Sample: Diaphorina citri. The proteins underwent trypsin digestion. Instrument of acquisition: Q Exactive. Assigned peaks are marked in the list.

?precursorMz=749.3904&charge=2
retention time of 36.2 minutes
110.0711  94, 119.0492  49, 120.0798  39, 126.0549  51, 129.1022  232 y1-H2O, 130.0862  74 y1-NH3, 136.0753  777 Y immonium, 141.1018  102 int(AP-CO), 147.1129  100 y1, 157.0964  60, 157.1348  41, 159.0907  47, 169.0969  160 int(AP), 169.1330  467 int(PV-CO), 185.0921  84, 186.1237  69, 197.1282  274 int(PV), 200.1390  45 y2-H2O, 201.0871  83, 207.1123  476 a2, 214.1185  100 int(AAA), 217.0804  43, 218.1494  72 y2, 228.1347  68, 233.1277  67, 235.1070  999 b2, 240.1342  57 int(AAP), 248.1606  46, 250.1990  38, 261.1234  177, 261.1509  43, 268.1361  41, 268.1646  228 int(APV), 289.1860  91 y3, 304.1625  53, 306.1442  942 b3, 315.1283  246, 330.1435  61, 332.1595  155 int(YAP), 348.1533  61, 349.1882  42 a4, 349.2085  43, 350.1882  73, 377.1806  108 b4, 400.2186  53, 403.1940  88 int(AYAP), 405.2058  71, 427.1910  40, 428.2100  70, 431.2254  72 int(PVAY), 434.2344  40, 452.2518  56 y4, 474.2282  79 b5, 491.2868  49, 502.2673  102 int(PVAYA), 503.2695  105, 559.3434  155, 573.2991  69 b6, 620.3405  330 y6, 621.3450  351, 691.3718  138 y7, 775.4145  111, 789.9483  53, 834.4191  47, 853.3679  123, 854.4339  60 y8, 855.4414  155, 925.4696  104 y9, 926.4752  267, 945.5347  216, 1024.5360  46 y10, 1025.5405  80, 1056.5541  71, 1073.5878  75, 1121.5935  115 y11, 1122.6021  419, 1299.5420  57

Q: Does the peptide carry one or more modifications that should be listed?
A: No, nothing to report.

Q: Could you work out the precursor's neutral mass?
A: By the relation M = (m/z − 1.00728) × 2, M is 1496.766 Da.

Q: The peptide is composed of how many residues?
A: The peptide is 15 residues long.

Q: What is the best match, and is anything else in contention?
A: YAAAPVAYAPAYAAK, 99%

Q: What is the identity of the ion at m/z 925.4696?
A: What appears at m/z 925.4696 is y9, namely the last 9 residues (AYAPAYAAK), charge 1+.

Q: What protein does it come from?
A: Cuticle protein 7-like (LOC103519424, A0A1S3DIR9), residues 171 to 185.

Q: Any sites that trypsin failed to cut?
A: No missed cleavages.